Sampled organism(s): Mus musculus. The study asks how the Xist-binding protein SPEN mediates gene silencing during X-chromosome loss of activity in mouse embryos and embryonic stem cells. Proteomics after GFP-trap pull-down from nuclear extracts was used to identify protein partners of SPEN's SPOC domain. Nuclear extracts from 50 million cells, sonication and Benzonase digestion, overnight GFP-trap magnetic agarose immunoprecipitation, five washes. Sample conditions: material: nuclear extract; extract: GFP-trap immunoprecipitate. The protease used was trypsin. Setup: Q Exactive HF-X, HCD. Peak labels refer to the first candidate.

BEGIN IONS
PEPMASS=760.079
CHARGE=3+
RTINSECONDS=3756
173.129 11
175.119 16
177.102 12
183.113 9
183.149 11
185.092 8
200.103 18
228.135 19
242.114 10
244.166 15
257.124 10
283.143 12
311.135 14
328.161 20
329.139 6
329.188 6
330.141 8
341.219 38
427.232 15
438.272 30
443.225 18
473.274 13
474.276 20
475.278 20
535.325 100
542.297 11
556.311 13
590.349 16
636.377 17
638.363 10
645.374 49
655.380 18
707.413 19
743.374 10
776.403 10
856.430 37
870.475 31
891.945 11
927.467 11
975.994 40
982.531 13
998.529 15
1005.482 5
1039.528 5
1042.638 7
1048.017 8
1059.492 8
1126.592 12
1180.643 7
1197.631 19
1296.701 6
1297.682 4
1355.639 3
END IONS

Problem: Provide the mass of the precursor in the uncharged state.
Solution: 2277.215 Da, from (m/z − 1.00728) × 3.

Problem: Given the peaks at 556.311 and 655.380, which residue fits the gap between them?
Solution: Delta = 99.069; match: valine (V) (residue mass 99.068).

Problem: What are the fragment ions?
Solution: internal AQ at 200.103, b2 at 228.135, y2 at 244.166, internal QQ at 257.124, internal AQQ at 328.161, internal NSQ at 330.141, y3 at 341.219, y8-17^2 at 427.232, y4 at 438.272, b4 at 443.225, y5 at 535.325, b5 at 556.311, y6 at 636.377, b6 at 655.380, y7 at 707.413, y8 at 870.475, b9 at 982.531, y9 at 998.529, y10 at 1126.592, y11 at 1197.631, y12 at 1296.701

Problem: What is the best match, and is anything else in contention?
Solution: INSQLVAQQVAQQYATPPPPK
Reliability: very high
Other candidates: none close

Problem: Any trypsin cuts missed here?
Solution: Zero missed sites.

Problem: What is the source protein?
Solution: RING1 and YY1-binding protein (Rybp, Q8CCI5), residues 57 to 77.